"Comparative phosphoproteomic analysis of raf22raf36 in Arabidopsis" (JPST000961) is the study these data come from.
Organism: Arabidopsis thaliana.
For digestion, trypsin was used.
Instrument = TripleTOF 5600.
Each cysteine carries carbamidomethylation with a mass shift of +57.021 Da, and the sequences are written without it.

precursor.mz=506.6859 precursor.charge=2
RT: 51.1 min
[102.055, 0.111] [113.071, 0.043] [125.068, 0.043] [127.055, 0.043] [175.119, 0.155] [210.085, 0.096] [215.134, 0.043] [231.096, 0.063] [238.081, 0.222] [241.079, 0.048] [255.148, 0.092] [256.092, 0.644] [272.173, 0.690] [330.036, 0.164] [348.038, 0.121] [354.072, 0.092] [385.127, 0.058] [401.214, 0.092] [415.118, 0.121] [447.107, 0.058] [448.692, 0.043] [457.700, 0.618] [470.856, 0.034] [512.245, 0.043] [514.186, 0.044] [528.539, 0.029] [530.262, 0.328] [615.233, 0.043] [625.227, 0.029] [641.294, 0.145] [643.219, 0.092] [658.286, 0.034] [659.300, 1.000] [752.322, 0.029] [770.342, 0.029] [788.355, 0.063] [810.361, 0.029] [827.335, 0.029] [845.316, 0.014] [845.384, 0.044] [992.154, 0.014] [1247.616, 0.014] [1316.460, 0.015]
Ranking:
#1 S[+79.9663]GEEEEPR (99%)
Mods: phosphorylation on S1
Chemical formula: C36H58N11O21P
Monoisotopic mass: 1011.3546 Da
Error: +2.6 ppm
Matched intensity: 74%
Fragment assignments:
[102.055, 0.111][immonium E] [113.071, 0.043][unknown] [125.068, 0.043][unknown] [127.055, 0.043][unknown] [175.119, 0.155][y1] [210.085, 0.096][unknown] [215.134, 0.043][unknown] [231.096, 0.063][unknown] [238.081, 0.222][unknown] [241.079, 0.048][unknown] [255.148, 0.092][y2-NH3] [256.092, 0.644][b3-H3PO4] [272.173, 0.690][y2] [330.036, 0.164][unknown] [348.038, 0.121][unknown] [354.072, 0.092][b3] [385.127, 0.058][unknown] [401.214, 0.092][y3] [415.118, 0.121][unknown] [447.107, 0.058][unknown] [448.692, 0.043][unknown] [457.700, 0.618][precursor-H3PO4 2+] [470.856, 0.034][unknown] [512.245, 0.043][y4-H2O] [514.186, 0.044][b5-H3PO4] [528.539, 0.029][unknown] [530.262, 0.328][y4] [615.233, 0.043][unknown] [625.227, 0.029][unknown] [641.294, 0.145][y5-H2O] [643.219, 0.092][b6-H3PO4] [658.286, 0.034][unknown] [659.300, 1.000][y5] [752.322, 0.029][unknown] [770.342, 0.029][y6-H2O] [788.355, 0.063][y6] [810.361, 0.029][unknown] [827.335, 0.029][unknown] [845.316, 0.014][unknown] [845.384, 0.044][unknown] [992.154, 0.014][unknown] [1247.616, 0.014][unknown] [1316.460, 0.015][unknown]